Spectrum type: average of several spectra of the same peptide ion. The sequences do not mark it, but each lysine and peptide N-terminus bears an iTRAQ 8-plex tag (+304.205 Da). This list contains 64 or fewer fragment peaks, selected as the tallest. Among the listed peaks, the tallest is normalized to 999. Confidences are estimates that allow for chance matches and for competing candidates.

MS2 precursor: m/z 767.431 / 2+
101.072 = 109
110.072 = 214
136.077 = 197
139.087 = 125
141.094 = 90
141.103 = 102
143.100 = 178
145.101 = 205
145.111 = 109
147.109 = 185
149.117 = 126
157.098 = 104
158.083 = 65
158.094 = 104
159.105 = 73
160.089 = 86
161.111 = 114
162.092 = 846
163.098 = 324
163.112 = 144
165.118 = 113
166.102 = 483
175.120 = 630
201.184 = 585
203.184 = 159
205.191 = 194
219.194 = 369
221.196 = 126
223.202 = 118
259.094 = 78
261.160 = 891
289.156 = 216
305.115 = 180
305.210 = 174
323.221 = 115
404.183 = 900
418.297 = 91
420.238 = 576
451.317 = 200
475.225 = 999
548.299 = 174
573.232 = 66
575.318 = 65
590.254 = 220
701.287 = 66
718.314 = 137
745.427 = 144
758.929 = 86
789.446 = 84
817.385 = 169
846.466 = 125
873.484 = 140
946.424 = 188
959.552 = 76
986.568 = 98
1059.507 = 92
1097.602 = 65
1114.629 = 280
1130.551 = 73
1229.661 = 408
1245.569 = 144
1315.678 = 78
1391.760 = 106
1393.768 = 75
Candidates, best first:
1) DQLQGILASER, near certain
Chemical formula: C58[13C]7H112N19[15N]O22 | Calculated mass: 1532.8465 Da | Intensity explained: 21% | From protein: DNA topoisomerase 4 subunit A (parC, P0AFI2) | Taxon: Escherichia coli | Order not shown by the fragments: L7-E10
What each peak is: 101.07 imm. Q; 158.09 y1-17; 175.12 y1; 305.21 intact tag; 420.24 b1; 548.30 b2; 575.32 y5; 745.43 y7; 758.93 parent-17(2+); 789.45 b4; 846.47 b5; 873.48 y8; 959.55 b6; 986.57 y9; 1097.60 y10-17; 1114.63 y10

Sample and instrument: Sample organism: Escherichia coli. Fragment ions were generated by HCD.